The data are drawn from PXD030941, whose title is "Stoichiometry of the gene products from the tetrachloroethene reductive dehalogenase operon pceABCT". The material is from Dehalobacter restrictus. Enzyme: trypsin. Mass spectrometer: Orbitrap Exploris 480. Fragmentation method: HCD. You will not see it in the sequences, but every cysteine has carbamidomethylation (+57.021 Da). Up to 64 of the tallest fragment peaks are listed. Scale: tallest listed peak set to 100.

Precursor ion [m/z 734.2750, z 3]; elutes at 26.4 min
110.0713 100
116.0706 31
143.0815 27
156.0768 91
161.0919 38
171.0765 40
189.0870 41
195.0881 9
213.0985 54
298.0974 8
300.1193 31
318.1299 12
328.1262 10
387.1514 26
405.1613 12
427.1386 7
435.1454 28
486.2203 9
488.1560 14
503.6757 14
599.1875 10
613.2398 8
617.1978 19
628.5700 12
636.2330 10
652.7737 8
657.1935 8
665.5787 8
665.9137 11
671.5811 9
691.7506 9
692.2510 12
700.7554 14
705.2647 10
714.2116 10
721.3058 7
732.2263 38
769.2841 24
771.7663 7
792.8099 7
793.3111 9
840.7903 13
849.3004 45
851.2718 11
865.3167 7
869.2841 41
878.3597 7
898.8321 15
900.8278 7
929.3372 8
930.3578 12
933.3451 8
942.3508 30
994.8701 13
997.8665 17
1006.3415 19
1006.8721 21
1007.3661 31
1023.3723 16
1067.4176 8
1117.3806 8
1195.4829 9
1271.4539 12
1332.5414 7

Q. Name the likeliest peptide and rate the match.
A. STESVCHEHQHHDECDGH
Confidence: 99%

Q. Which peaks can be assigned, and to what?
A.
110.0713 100 H immonium
116.0706 31 n/a
143.0815 27 n/a
156.0768 91 y1
161.0919 38 a2
171.0765 40 b2-H2O
189.0870 41 b2
195.0881 9 y2-H2O
213.0985 54 y2
298.0974 8 int CH
300.1193 31 b3-H2O
318.1299 12 b3
328.1262 10 y3
387.1514 26 b4-H2O
405.1613 12 b4
427.1386 7 int CHE
435.1454 28 y7++
486.2203 9 b5-H2O
488.1560 14 y4
503.6757 14 y8++
599.1875 10 y5-H2O
613.2398 8 n/a
617.1978 19 y5
628.5700 12 y15+++
636.2330 10 y10++
652.7737 8 n/a
657.1935 8 n/a
665.5787 8 n/a
665.9137 11 n/a
671.5811 9 y16+++
691.7506 9 y11-H2O++
692.2510 12 y11-H2O++ M+1
700.7554 14 y11++
705.2647 10 y17+++
714.2116 10 y6-H2O
721.3058 7 n/a
732.2263 38 y6
769.2841 24 y12++
771.7663 7 n/a
792.8099 7 b13++
793.3111 9 b13++ M+1
840.7903 13 y13-NH3++
849.3004 45 y13++
851.2718 11 y7-H2O
865.3167 7 n/a
869.2841 41 y7
878.3597 7 n/a
898.8321 15 y14++
900.8278 7 n/a
929.3372 8 n/a
930.3578 12 b8
933.3451 8 y15-H2O++
942.3508 30 y15++
994.8701 13 b16++
997.8665 17 y16-H2O++
1006.3415 19 y8
1006.8721 21 y16++
1007.3661 31 y16++ M+1
1023.3723 16 b17++
1067.4176 8 b9
1117.3806 8 y9-NH3
1195.4829 9 b10
1271.4539 12 y10
1332.5414 7 b11